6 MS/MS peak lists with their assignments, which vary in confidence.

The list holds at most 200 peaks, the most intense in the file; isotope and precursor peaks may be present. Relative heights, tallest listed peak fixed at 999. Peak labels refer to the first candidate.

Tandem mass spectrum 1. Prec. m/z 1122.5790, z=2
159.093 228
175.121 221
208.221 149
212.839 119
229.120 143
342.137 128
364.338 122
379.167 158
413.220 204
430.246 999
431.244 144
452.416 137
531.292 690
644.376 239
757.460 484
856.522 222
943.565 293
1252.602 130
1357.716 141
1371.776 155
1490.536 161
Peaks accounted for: no assignments
Plausible peptides: no confident match

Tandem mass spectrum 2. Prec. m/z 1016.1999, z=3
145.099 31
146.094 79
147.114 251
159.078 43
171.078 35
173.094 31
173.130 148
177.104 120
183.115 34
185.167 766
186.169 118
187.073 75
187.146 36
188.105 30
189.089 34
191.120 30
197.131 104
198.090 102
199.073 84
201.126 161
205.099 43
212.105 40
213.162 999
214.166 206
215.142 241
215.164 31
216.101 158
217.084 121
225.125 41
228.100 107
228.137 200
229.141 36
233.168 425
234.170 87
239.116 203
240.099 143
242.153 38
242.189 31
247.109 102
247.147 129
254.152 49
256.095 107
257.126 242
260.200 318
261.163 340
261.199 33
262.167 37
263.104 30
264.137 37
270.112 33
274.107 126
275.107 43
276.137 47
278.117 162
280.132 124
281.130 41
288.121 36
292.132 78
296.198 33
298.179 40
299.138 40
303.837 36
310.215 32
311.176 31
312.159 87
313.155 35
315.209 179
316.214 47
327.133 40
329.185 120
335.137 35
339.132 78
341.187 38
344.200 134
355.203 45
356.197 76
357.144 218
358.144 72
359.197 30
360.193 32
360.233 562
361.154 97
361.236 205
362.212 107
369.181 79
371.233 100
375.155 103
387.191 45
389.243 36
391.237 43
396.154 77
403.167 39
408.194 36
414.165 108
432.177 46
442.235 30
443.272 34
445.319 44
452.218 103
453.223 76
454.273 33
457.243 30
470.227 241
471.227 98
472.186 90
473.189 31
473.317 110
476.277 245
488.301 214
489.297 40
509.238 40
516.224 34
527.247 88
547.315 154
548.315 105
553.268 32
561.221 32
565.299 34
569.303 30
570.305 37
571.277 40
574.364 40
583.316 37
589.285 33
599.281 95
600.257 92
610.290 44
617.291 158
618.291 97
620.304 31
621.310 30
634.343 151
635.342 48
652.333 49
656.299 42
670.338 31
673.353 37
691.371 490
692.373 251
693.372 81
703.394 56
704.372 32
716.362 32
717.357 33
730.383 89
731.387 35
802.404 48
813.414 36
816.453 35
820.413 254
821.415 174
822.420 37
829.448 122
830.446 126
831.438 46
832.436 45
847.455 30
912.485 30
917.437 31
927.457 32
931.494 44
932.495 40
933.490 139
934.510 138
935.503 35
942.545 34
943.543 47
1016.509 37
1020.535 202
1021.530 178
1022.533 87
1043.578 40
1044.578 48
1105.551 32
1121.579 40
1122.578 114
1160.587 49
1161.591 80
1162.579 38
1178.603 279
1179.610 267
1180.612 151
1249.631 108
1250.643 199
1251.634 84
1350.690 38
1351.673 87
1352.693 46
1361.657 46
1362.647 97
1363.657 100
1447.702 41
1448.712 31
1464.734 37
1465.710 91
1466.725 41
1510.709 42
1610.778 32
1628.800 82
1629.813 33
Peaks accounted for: no assignments
Plausible peptides: unassigned

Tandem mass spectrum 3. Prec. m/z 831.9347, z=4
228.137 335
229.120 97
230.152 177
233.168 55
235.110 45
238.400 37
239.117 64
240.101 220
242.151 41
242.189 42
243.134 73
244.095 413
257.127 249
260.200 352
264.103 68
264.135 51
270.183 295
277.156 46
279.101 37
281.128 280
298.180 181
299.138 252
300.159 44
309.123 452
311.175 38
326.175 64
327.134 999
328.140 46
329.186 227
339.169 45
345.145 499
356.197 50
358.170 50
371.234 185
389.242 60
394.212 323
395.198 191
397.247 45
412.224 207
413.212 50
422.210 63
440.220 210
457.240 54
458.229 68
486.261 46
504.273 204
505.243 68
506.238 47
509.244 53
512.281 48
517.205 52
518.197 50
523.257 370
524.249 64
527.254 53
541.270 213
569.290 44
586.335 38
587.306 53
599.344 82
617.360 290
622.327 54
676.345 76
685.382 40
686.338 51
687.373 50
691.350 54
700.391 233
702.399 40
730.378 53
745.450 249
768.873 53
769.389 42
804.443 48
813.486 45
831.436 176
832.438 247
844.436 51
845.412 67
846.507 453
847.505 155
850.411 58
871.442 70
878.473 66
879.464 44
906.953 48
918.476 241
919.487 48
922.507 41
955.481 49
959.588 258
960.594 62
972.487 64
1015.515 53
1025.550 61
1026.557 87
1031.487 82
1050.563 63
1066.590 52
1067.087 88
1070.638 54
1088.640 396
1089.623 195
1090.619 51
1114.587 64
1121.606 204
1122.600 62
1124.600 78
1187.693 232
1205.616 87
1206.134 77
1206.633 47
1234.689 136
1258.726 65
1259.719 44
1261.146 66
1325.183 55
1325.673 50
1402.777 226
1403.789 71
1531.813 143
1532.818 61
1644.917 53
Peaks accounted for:
260.200: y2 +IK
389.242: y3 +E
504.273: y4 +D
617.360: y5 +L
745.450: y6 +K
846.507: y7 +T
959.588: y8 +I
1088.640: y9 +E
1187.693: y10 +V
1258.726: y11 +A
1402.777: y13 +GS
1531.813: y14 +E
1644.917: y15 +L
1067.087: y20++
1124.600: y21++ +D
1206.134: y22++ +Y
804.443: y22+++
244.095: b2 +EN
345.145: b3 +T
458.229: b4 +I
242.189: y2-H2O
371.234: y3-H2O
486.261: y4-H2O
599.344: y5-H2O
1070.638: y9-H2O
1261.146: y23-H2O++
1325.183: y24-H2O++
327.134: b3-H2O
440.220: b4-H2O
541.270: b5-H2O
769.389: b7-NH3
228.137: int(VQ)
229.120: int(VE)
230.152: int(TK)
243.134: int(LE)
257.127: int(QQ)
279.101: int(YD)
300.159: int(LEG)
311.175: int(NTI-H2O)
329.186: int(NTI)
356.197: int(VQQ)
358.170: int(LDE)
457.240: int(TVQQ)
328.140: b3-H2O iso1
847.505: y7 iso1
960.594: y8 iso1
1206.633: y22++ iso1
1259.719: y11 iso1
1325.673: y24-H2O++ iso1
1403.789: y13 iso1
1532.818: y14 iso1
Plausible peptides: {"ENTITVQQYDSN[Deamidated]GTKLEGSAVEITKLDEIK": "probable, 85%", "ENTITVQQYDSNGTKLEGSAVEITKLDEIK selected as M+1": "unlikely, 10%"}
Either deamidation, or the instrument picked a heavier isotope.
Matched intensity: 53% | Stretches of unproven order: E1-N2, T5-Q8, S11-K15, G18-S19, I29-K30

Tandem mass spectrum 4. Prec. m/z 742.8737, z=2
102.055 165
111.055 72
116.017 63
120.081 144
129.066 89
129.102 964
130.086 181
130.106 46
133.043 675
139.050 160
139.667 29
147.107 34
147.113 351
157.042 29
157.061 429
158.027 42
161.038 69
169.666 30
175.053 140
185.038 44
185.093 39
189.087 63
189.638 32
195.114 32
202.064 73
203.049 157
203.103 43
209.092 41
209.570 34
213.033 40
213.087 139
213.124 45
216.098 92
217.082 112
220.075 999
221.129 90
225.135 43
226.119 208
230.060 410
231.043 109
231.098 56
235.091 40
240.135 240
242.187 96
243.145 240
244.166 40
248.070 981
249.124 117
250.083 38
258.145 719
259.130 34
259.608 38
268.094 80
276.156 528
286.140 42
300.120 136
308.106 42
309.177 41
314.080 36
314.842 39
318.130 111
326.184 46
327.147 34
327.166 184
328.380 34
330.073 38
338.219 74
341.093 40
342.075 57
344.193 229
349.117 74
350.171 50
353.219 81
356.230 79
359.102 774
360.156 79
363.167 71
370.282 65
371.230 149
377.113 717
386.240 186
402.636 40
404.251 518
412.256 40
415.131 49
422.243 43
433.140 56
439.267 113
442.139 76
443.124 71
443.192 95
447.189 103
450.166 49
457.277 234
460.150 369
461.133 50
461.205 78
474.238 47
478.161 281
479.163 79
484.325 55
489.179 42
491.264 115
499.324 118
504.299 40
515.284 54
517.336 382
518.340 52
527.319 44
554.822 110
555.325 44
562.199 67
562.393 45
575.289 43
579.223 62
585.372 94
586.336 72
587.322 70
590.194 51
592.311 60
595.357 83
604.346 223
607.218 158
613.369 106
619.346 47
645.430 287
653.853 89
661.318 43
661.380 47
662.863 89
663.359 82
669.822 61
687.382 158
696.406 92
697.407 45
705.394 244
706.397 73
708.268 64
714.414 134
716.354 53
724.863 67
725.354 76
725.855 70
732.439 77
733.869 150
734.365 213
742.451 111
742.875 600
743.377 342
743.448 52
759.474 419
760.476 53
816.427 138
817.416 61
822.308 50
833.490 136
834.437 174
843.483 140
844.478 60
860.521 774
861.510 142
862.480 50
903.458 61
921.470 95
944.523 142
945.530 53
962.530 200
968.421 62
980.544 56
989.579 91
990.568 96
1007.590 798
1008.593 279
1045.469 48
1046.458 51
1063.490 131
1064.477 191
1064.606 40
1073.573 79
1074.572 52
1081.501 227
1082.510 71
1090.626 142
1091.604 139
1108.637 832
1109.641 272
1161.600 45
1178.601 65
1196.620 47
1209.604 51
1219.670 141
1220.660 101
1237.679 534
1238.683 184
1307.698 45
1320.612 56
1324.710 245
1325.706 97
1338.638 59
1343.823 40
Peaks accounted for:
147.113: y1 +K
276.156: y2 +E
404.251: y3 +K
517.336: y4 +L
645.430: y5 +K
759.474: y6 +N
860.521: y7 +T
1007.590: y8 +F
504.299: y8++
1108.637: y9 +T
554.822: y9++
1237.679: y10 +E
619.346: y10++
1324.710: y11 +S
662.863: y11++
248.070: b2 +C[Carbamidomethyl]S
377.113: b3 +E
478.161: b4 +T
968.421: b8
1081.501: b9 +L
1209.604: b10 +K
1338.638: b11 +E
669.822: b11++
129.102: y1-H2O
130.086: y1-NH3
258.145: y2-H2O
259.130: y2-NH3
386.240: y3-H2O
499.324: y4-H2O
989.579: y8-H2O
990.568: y8-NH3
1090.626: y9-H2O
1091.604: y9-NH3
1219.670: y10-H2O
1307.698: y11-NH3
653.853: y11-H2O++
230.060: b2-H2O
359.102: b3-H2O
460.150: b4-H2O
607.218: b5-H2O
708.268: b6-H2O
822.308: b7-H2O
1063.490: b9-H2O
1064.477: b9-NH3
133.043: a1
220.075: a2
349.117: a3
450.166: a4
733.869: p-H2O++
734.365: p-NH3++
742.875: p++
189.087: int(SE-CO)
203.103: int(ET-CO)
213.087: int(ET-H2O)
216.098: int(TN)
217.082: int(SE)
221.129: int(TF-CO)
231.098: int(ET)
242.187: int(KL)
243.145: int(NK)
249.124: int(TF)
300.120: int(SET-H2O)
318.130: int(SET)
326.184: int(TNK-H2O)
344.193: int(TNK)
350.171: int(TFT)
353.219: int(LKE-H2O)
356.230: int(NKL)
363.167: int(FTN)
370.282: int(KLK)
371.230: int(LKE)
457.277: int(TNKL)
484.325: int(NKLK)
491.264: int(FTNK)
102.055: imm(E)
120.081: imm(F)
130.106: y1-H2O iso1
479.163: b4 iso1
518.340: y4 iso1
555.325: y9++ iso1
663.359: y11++ iso1
743.377: p++ iso1
760.476: y6 iso1
1008.593: y8 iso1
1082.510: b9 iso1
1109.641: y9 iso1
1220.660: y10-H2O iso1
1238.683: y10 iso1
1325.706: y11 iso1
Plausible peptides: {"C[Carbamidomethyl]SETFTNKLKEK": "confident, 99%"}
Matched intensity: 71% | Stretches of unproven order: none

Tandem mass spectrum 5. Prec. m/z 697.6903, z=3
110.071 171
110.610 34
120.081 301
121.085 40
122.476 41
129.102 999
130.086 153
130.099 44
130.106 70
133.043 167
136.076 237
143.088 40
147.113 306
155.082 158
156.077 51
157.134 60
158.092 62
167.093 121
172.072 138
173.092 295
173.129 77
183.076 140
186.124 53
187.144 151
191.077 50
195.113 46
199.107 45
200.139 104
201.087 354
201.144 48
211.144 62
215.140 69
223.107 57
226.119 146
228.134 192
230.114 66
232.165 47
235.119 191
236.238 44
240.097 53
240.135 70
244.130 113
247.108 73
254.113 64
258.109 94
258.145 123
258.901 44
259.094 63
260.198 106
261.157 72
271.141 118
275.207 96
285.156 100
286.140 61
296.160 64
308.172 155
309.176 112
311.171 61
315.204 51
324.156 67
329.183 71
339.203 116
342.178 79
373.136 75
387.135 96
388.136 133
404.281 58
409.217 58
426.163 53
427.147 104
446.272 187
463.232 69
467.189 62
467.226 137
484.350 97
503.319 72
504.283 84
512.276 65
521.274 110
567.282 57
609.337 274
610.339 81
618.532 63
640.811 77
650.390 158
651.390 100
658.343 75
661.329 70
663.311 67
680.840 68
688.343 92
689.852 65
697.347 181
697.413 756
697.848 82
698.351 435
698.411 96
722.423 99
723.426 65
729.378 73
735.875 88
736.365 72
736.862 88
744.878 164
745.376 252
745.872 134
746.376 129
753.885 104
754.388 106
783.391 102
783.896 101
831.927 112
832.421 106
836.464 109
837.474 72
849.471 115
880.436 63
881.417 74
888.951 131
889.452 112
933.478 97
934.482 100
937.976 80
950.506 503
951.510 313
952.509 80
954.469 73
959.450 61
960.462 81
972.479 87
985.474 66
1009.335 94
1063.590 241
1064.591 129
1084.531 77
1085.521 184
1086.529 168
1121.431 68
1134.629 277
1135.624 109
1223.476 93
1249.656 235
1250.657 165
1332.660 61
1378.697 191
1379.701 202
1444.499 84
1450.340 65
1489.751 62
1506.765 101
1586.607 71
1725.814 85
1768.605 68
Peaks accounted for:
147.113: y1 +K
275.207: y2 +K
446.272: y4 +GN
609.337: y5 +Y
722.423: y6 +L
836.464: y7 +N
950.506: y8 +N
1063.590: y9 +I
1134.629: y10 +A
1249.656: y11 +N[Deamidated]
1378.697: y12 +E
689.852: y12++
1506.765: y13 +Q
753.885: y13++
831.927: y15++ +GV
888.951: y16++ +N
201.087: b2 +EA
972.479: b18++
129.102: y1-H2O
130.086: y1-NH3
933.478: y8-NH3
744.878: y13-H2O++
880.436: y16-NH3++
183.076: b2-H2O
296.160: b3-H2O
467.226: b5-H2O
567.282: b6-NH3
173.092: a2
697.347: p+++
271.141: int(NGV)
285.156: int(LNG)
342.178: int(INN)
373.136: int(QEN[Deamidated])
463.232: int(YGNK)
136.076: imm(Y)
130.106: y1-H2O iso1
610.339: y5 iso1
723.426: y6 iso1
745.376: y13-H2O++ iso1
745.872: y13-H2O++ iso2
746.376: y13-H2O++ iso3
754.388: y13++ iso1
832.421: y15++ iso1
837.474: y7 iso1
889.452: y16++ iso1
934.482: y8-NH3 iso1
951.510: y8 iso1
952.509: y8 iso2
1064.591: y9 iso1
1135.624: y10 iso1
1250.657: y11 iso1
1379.701: y12 iso1
Plausible peptides: {"EALNGVQEN[Deamidated]AINNLYGNKK selected as M+1": "confident, 99%"}
Matched intensity: 47% | Stretches of unproven order: E1-A2, G5-V6, G16-N17

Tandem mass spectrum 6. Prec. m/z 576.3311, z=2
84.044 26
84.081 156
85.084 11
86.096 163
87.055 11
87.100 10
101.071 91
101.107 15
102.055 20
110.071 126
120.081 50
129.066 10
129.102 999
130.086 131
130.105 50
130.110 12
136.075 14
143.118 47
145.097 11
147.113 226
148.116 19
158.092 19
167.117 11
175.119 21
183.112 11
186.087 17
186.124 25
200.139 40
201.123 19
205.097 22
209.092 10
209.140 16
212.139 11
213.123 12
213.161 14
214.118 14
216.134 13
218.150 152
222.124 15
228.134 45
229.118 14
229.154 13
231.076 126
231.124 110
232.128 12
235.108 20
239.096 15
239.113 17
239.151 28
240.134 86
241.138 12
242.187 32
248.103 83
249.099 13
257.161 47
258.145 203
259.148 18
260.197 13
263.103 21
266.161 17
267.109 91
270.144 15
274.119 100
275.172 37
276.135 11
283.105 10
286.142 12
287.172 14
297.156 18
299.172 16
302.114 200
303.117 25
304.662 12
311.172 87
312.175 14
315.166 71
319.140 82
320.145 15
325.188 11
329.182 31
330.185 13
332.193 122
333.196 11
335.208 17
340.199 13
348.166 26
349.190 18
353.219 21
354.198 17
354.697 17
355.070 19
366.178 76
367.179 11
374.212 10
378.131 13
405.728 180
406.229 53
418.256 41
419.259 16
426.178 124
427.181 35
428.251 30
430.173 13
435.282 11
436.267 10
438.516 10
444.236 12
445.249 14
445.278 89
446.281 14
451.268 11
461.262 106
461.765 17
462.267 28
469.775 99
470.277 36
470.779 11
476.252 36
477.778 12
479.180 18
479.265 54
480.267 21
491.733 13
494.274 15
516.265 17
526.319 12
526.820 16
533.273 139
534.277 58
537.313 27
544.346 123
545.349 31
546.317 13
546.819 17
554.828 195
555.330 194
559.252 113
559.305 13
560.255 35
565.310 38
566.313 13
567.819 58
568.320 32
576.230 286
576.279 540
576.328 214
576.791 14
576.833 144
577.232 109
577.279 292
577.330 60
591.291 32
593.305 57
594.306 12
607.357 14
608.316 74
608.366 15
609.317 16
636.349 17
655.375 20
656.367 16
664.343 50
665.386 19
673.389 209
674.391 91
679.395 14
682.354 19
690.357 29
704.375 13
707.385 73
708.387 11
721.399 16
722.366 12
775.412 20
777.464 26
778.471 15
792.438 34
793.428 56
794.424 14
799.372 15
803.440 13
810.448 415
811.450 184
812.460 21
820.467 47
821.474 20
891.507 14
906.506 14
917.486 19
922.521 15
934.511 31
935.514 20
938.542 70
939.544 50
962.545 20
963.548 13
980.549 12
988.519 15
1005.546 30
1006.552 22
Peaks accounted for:
147.113: y1 +K
218.150: y2 +A
332.193: y3 +N
445.278: y4 +L
544.346: y5 +V
673.389: y6 +E
810.448: y7 +H
405.728: y7++
938.542: y8 +K
469.775: y8++
526.319: y9++ +I
213.123: b2 +[Acetyl]-GI
129.102: y1-H2O
130.086: y1-NH3
200.139: y2-H2O
201.123: y2-NH3
315.166: y3-NH3
428.251: y4-NH3
655.375: y6-H2O
656.367: y6-NH3
792.438: y7-H2O
793.428: y7-NH3
299.172: int(LNA)
348.166: int(HEV-H2O)
366.178: int(HEV)
479.265: int(HEVL)
494.274: int(KHEV)
84.044: imm(E-H2O)
84.081: imm(K-NH3)
86.096: imm(L/I)
87.055: imm(N)
101.107: imm(K)
102.055: imm(E)
110.071: imm(H)
85.084: imm(K-NH3) iso1
87.100: imm(L/I) iso1
130.105: y1-H2O iso1
148.116: y1 iso1
333.196: y3 iso1
367.179: int(HEV) iso1
406.229: y7++ iso1
446.281: y4 iso1
470.277: y8++ iso1
470.779: y8++ iso2
480.267: int(HEVL) iso1
526.820: y9++ iso1
545.349: y5 iso1
674.391: y6 iso1
794.424: y7-NH3 iso1
811.450: y7 iso1
812.460: y7 iso2
939.544: y8 iso1
Plausible peptides: {"[Acetyl]-GIKHEVLNAK selected as M+1": "probable, 90%"}
Matched intensity: 41% | Stretches of unproven order: none

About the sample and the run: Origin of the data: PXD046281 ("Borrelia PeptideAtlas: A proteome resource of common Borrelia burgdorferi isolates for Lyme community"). The sample was sourced from Borreliella burgdorferi.